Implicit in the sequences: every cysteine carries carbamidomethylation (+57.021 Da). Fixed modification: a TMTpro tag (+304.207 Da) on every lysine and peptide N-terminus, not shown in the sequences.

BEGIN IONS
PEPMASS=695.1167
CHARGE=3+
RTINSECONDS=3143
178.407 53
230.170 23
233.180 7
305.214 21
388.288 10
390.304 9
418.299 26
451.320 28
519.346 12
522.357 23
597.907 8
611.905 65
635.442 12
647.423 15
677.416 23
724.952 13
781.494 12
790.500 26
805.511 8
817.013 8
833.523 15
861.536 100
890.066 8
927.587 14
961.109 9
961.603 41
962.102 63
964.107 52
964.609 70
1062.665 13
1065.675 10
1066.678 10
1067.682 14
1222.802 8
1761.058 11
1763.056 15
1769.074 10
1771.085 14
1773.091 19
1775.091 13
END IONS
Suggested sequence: LTSAIKPEIAK
Certainty: firm
Alternative assignments: nothing close
Molecular formula: C77[13C]21H170N16[15N]6O25 | Precursor mass error: +2.3 ppm | Share of listed intensity explained: 46% | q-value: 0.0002 | From protein: Granule associated Rac and RHOG effector protein 1 (GARRE1, O15063) | Location: 131-141 | Observed mass: 2082.328 Da | Residues the ladder does not order: S3-A4, P7-E8
Assigned peaks: y1 (451.32), y2 (522.36), y3 (635.44), y5 (861.54), y6(2+) (647.42), y10(2+) (833.52), b1 (418.30), b2 (519.35), b4 (677.42), b5 (790.50), b6 (1222.80), b6(2+) (611.91), b8(2+) (724.95), b9(2+) (781.49), b10(2+) (817.01), a1 (390.30), intact tag (305.21)

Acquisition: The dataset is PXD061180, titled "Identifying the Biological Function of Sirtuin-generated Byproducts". The sample comes from Homo sapiens. Sample conditions: strain: HCT116; material: cell lysate; extract: soluble fraction after 48-58 °C heat gradient; multiplexed treatments: water control, O-acetyl-ADP-ribose, ADP-ribose, nicotinamide, NAD, AMP (1 mM each). The protease here was trypsin. Recorded with HCD fragmentation (instrument: Orbitrap Fusion Lumos).